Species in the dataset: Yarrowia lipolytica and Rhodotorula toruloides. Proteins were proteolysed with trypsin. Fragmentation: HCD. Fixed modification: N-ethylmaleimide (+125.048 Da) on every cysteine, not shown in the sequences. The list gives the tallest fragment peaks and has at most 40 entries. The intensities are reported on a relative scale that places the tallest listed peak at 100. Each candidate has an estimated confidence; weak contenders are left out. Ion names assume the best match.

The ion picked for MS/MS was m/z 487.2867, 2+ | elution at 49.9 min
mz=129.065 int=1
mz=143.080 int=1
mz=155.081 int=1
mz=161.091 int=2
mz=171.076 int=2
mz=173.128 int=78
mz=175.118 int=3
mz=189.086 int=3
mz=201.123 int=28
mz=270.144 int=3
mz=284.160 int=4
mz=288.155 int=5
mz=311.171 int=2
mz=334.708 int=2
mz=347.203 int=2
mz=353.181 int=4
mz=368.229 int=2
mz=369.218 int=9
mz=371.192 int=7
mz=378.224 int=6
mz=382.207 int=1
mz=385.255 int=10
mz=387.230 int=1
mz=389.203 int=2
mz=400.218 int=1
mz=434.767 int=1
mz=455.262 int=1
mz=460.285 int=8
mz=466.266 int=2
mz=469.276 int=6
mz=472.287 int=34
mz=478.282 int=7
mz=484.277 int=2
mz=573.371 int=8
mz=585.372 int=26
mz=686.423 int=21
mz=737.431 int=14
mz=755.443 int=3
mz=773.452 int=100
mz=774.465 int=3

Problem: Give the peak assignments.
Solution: {"161.091": "internal ST-CO", "171.076": "internal ST-H2O", "173.128": "a2", "175.118": "y1", "189.086": "internal ST", "201.123": "b2", "270.144": "b3-H2O", "288.155": "b3", "334.708": "y6-H2O++", "368.229": "y3-NH3", "371.192": "b4-H2O", "378.224": "y7-H2O++", "385.255": "y3", "387.230": "y7++", "389.203": "b4", "434.767": "y8-H2O++", "455.262": "y4-NH3", "472.287": "y4", "478.282": "p-H2O++", "484.277": "b5-H2O", "585.372": "y5", "686.423": "y6", "755.443": "y7-H2O", "773.452": "y7"}

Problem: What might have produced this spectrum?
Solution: SLSTLSPIR
Confidence: very strong
Apparently also in the isolation window: AGASLILTAR, 2+, precursor 486.79. Ions: b2 129.065, y3 347.203, b5 400.218, y4 460.285, y5 573.371